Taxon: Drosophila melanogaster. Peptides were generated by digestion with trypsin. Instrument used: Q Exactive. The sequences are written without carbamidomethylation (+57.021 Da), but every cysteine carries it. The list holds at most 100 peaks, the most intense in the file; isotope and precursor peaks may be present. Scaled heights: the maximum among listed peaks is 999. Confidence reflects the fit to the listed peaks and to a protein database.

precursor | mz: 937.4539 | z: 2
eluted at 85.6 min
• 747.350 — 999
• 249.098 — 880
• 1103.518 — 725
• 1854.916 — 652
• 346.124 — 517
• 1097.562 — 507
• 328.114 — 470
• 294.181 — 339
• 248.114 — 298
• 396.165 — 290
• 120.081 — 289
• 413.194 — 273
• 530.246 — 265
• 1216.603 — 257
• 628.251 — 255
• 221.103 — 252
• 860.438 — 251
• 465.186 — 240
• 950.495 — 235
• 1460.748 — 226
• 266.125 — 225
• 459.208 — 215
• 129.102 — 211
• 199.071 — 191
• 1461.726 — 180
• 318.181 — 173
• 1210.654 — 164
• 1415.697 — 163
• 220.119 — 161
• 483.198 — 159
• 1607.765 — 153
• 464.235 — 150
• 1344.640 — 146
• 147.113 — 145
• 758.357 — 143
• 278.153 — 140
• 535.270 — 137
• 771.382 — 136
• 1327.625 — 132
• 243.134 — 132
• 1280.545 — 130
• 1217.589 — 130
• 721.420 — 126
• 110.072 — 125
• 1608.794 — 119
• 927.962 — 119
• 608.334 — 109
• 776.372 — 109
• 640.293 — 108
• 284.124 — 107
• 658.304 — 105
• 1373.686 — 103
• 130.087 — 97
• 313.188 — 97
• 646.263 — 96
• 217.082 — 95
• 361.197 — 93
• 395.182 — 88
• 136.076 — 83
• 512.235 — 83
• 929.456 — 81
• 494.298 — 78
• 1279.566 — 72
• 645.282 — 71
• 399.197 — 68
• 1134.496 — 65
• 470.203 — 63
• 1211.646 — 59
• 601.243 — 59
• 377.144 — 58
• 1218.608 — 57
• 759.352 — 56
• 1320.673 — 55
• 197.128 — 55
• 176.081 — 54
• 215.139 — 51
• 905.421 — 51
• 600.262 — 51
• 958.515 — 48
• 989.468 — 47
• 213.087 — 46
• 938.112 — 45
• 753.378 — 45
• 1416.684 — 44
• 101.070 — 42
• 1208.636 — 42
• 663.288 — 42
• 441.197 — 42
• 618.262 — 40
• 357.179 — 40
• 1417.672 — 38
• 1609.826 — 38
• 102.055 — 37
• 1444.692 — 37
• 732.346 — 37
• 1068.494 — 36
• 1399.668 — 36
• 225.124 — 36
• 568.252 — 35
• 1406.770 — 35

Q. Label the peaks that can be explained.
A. 147.11 y_1 | 278.15 y_2 | 464.24 y_3 | 535.27 y_4 | 747.35 y_6 | 860.44 y_7 | 989.47 y_8 | 1103.52 y_9 | 1216.60 y_10 | 1415.70 y_12 | 217.08 b_2 | 346.12 b_3 | 459.21 b_4 | 530.25 b_5 | 658.30 b_6 | 771.38 b_7 | 129.10 y_1-H2O | 130.09 y_1-NH3 | 1327.63 y_11-NH3 | 199.07 b_2-H2O | 328.11 b_3-H2O | 441.20 b_4-H2O | 512.24 b_5-H2O | 640.29 b_6-H2O | 753.38 b_7-H2O | 284.12 internal PDA | 313.19 internal LAQ | 357.18 internal INE | 470.20 internal PDAW | 601.24 internal PDAWM | 101.07 imm. Q | 102.06 imm. E

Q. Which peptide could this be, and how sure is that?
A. DTELAQINELPDAWMK 0.99
Probable co-eluting peptide: QHFSYIFNDLNTVFK, charge 2, m/z 936.97; its peaks: 266.13 b_2 | 294.18 y_2 | 413.19 b_3 | 494.30 y_4 | 663.29 b_5 | 721.42 y_6 | 776.37 b_6 | 950.50 y_8 | 1097.56 y_9 | 1210.65 y_10 | 1460.75 y_12